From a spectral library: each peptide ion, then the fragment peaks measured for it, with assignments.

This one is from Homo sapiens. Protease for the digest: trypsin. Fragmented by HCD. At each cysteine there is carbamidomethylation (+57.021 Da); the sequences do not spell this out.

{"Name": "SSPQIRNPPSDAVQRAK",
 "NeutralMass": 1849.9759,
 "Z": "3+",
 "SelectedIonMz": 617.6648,
 "ms2": [[129.065, 5], [147.076, 35, "a2"], [175.071, 25, "b2"], [183.149, 6], [226.118, 8, "int(PQ)"], [305.177, 8], [353.703, 5], [502.316, 7, "y4"], [503.261, 6], [534.791, 15, "y10(2+)"], [535.300, 7], [553.969, 13], [554.311, 9], [559.643, 100, "y15(3+)"], [588.657, 12, "y16(3+)"], [601.386, 10, "y5"], [609.355, 9], [611.670, 7, "p-H2O(3+)"], [611.996, 6, "p-NH3(3+)"], [653.089, 5], [669.875, 9, "y12(2+)"], [672.420, 6, "y6"], [726.404, 17, "y13(2+)"], [736.411, 5], [741.755, 6], [748.415, 5], [780.440, 6], [783.406, 12, "b7"], [784.430, 7], [787.458, 6], [790.436, 13, "y14(2+)"], [791.453, 7], [830.475, 6], [838.962, 72, "y15(2+)"], [840.487, 7], [874.474, 16, "y8"], [875.497, 8], [971.522, 14, "y9"], [972.553, 10], [1175.526, 5]]}
Probability: 0.99

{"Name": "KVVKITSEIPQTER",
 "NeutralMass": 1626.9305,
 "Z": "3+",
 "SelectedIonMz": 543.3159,
 "ms2": [[129.102, 13], [175.119, 7, "y1"], [183.149, 4], [189.087, 2, "int(TS)"], [217.081, 2, "int(SE)"], [226.118, 4, "int(PQ)"], [228.170, 3, "b2"], [306.659, 2, "y5-H2O(2+)"], [307.150, 4, "y5-NH3(2+)"], [315.663, 39, "y5(2+)"], [327.238, 4, "b3"], [405.208, 9, "y3"], [429.274, 2], [431.212, 2, "int(ITSE)"], [434.268, 2, "b8-H2O(2+)"], [434.761, 2, "b8-NH3(2+)"], [443.271, 4, "b8(2+)"], [455.332, 2, "b4"], [477.305, 3], [485.817, 8], [499.814, 2, "b9(2+)"], [516.240, 3, "y4-NH3"], [533.267, 12, "y4"], [550.408, 1, "b5-H2O"], [559.308, 2], [568.416, 3, "b5"], [595.277, 2], [613.294, 3, "y5-NH3"], [630.319, 100, "y5"], [658.376, 2], [672.392, 3], [743.396, 4, "y6"], [771.460, 2], [867.527, 4, "b8-H2O"], [872.444, 2, "y7"], [885.538, 19, "b8"], [959.477, 3, "y8"], [998.622, 7, "b9"], [1060.528, 3, "y9"], [1173.606, 2, "y10"]]}
Probability: 0.99